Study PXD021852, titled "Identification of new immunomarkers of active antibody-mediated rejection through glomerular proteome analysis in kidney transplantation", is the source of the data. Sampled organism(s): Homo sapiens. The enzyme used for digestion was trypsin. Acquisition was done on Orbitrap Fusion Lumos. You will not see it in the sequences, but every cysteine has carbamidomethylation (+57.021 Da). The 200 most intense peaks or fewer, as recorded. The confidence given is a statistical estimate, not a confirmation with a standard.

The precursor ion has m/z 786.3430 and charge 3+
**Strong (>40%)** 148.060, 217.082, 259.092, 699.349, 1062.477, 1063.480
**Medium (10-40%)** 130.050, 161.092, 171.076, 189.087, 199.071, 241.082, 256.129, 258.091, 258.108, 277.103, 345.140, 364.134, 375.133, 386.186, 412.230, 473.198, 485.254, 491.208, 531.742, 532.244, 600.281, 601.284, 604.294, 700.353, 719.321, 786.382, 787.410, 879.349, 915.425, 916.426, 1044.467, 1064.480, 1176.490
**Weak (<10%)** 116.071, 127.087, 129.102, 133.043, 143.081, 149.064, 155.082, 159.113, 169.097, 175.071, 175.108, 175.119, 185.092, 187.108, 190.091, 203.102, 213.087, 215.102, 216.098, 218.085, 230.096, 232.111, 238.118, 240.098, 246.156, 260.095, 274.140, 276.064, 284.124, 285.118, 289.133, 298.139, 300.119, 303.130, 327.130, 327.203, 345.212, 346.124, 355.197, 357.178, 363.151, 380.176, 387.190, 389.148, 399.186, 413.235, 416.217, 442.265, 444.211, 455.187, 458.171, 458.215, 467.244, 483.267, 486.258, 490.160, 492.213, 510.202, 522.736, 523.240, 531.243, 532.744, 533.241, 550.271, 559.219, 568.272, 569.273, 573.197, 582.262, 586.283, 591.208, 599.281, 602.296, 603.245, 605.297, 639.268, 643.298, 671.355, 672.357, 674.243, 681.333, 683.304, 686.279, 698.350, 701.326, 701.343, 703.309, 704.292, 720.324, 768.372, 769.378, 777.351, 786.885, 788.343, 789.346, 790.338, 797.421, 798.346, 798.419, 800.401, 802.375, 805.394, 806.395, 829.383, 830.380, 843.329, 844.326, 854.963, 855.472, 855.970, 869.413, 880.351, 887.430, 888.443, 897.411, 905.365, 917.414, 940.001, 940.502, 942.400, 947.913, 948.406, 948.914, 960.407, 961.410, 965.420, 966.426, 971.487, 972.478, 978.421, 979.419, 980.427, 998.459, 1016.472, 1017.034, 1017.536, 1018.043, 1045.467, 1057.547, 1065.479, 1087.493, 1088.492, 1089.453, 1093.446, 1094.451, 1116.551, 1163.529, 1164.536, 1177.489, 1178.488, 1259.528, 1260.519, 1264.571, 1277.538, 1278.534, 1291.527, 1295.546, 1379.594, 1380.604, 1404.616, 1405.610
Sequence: STSSQLDCVDTTPCKVDVSEE
Confidence in the match: confident, 99%
Elemental formula: C93H153N25O42S2
Calculated monoisotopic mass: 2356.0046 Da
Precursor error: +1.1 ppm
Backbone bonds with an ion: 16 of 20
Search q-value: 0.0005
From protein: Keratin-associated protein 16-1 (KRTAP16-1, A8MUX0)
Protein positions: 466-486
Species: Homo sapiens
Peak identities: 148.060 is y(1); 277.103 is y(2); 364.134 is y(3); 805.394 is y(7); 965.420 is y(8); 1062.477 is y(9); 531.742 is y(9)++; 1163.529 is y(10); 582.262 is y(10)++; 1264.571 is y(11); 1379.594 is y(12); 189.087 is b(2); 363.151 is b(4); 491.208 is b(5); 604.294 is b(6); 719.321 is b(7); 879.349 is b(8); 978.421 is b(9); 1093.446 is b(10); 1295.546 is b(12); 947.913 is b(17)++; 130.050 is y(1)-H2O; 259.092 is y(2)-H2O; 346.124 is y(3)-H2O; 1044.467 is y(9)-H2O; 522.736 is y(9)-H2O++; 171.076 is b(2)-H2O; 258.108 is b(3)-H2O; 345.140 is b(4)-H2O; 473.198 is b(5)-H2O; 586.283 is b(6)-H2O; 960.407 is b(9)-H2O; 1176.490 is b(11)-H2O; 1277.538 is b(12)-H2O; 161.092 is a(2); 159.113 is internal VS-CO; 169.097 is internal VS-H2O; 175.071 is internal SS; 175.108 is internal TT-CO; 185.092 is internal TT-H2O; 187.108 is internal VS; 199.071 is internal DT-H2O; 203.102 is internal TT; 215.102 is internal VD; 216.098 is internal SQ; 217.082 is internal DT; 230.096 is internal PC-CO; 258.091 is internal PC; 276.064 is internal DC; 285.118 is internal SSQ-H2O; 289.133 is internal CK; 303.130 is internal SSQ; 357.178 is internal QLD; 375.133 is internal DCV; 386.186 is internal PCK; 389.148 is internal LDC; 416.217 is internal SSQL; 442.265 is internal KVDV; 444.211 is internal SQLD; 485.254 is internal PCKV; 490.160 is internal DCVD; 600.281 is internal PCKVD; 699.349 is internal PCKVDV; 133.043 is imm(C(cam)); 149.064 is y(1) M+1; 190.091 is b(2) M+1; 218.085 is internal DT M+1; 260.095 is y(2)-H2O M+1; 387.190 is internal PCK M+1; 486.258 is internal PCKV M+1; 492.213 is b(5) M+1; 523.240 is y(9)-H2O++ M+1; 532.244 is y(9)++ M+1; 532.744 is y(9)++ M+2; 533.241 is y(9)++ M+3; 601.284 is internal PCKVD M+1; 605.297 is b(6) M+1; 700.353 is internal PCKVDV M+1; 720.324 is b(7) M+1; 806.395 is y(7) M+1; 880.351 is b(8) M+1; 961.410 is b(9)-H2O M+1; 966.426 is y(8) M+1; 979.419 is b(9) M+1; 980.427 is b(9) M+2; 1045.467 is y(9)-H2O M+1; 1063.480 is y(9) M+1; 1064.480 is y(9) M+2; 1065.479 is y(9) M+3; 1094.451 is b(10) M+1; 1164.536 is y(10) M+1; 1177.489 is b(11)-H2O M+1; 1178.488 is b(11)-H2O M+2; 1278.534 is b(12)-H2O M+1; 1380.604 is y(12) M+1